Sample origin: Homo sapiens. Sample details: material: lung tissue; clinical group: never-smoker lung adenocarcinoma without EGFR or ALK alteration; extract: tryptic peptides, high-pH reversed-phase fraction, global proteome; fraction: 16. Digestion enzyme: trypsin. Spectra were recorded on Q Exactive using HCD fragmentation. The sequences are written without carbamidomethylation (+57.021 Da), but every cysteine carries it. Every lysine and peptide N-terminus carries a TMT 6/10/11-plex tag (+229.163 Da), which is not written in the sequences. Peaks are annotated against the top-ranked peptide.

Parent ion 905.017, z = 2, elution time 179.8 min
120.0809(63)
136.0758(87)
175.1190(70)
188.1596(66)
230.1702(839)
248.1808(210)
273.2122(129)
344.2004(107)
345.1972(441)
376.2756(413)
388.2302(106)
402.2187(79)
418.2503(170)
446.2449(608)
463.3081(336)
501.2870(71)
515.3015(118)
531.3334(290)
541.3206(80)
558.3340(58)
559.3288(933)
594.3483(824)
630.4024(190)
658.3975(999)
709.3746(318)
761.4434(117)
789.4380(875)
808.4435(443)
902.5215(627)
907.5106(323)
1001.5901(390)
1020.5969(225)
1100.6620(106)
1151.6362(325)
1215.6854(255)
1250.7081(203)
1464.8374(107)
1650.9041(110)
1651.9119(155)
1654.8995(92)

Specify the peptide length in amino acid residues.
12 amino acid residues.

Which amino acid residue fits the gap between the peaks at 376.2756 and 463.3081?
Observed difference: 87.0325. Matching residue: serine (S). Residue mass: 87.0320.

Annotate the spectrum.
658.3975 (b4), 559.3288 (b3), 789.4380 (b5), 230.1702 (tag ion), 594.3483 (y3), 902.5215 (b6), 446.2449 (b2), 808.4435 (y5), 345.1972 (b1), 376.2756 (y1), 1001.5901 (b7), 463.3081 (y2), 1151.6362 (y8), 907.5106 (y6), 709.3746 (y4), 531.3334 (a3), 1215.6854 (b9), 1020.5969 (y7), 1250.7081 (y9), 630.4024 (a4), 418.2503 (a2), 761.4434 (a5), 344.2004 (internal LVM), 1464.8374 (y11), 1100.6620 (b8), 541.3206 (b3-H2O)

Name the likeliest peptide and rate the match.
{"DTLVMLVVDMSK": "secure, 99%"}